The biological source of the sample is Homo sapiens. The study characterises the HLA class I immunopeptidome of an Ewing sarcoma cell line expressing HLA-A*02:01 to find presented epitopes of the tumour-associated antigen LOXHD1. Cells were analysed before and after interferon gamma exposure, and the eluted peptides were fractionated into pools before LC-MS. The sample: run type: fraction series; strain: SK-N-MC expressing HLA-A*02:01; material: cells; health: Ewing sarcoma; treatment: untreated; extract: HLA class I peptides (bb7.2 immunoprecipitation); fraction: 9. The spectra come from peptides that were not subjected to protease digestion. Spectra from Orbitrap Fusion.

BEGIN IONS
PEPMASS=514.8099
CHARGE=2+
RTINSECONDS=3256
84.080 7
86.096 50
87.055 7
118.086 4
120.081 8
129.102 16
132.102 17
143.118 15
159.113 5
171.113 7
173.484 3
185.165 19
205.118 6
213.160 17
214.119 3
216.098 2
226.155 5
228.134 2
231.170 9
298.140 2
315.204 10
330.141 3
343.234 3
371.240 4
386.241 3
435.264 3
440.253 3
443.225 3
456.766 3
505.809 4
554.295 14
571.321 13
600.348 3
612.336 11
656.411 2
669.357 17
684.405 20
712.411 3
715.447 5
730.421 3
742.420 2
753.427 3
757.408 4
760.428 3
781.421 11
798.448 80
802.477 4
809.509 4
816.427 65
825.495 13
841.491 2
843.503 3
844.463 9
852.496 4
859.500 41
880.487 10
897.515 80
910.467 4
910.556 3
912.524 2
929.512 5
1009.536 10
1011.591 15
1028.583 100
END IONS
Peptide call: KITNNINVL
Reliability: high, 99%
Elemental formula: C45H81N13O14
Calculated monoisotopic mass: 1027.6026 Da
Precursor error: +2.6 ppm
Intensity explained: 46%
Cleavages seen: 5 of 8
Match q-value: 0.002
Organism: Homo sapiens
Annotated peaks:
b8: 897.515
b7: 798.448
L/I immonium: 86.096
b6: 684.405
y6-NH3: 669.357
y1: 132.102
y2-H2O: 213.160
b5-NH3: 554.295
b5: 571.321
b7-NH3: 781.421
b8-NH3: 880.487
y2: 231.170
N immonium: 87.055
K-NH3 immonium: 84.080
precursor-H2O^2: 505.809
int(TNN): 330.141
int(NV): 214.119
b4-NH3: 440.253
b3: 343.234
int(ITNN): 443.225
int(TN): 216.098
a6: 656.411
int(NI): 228.134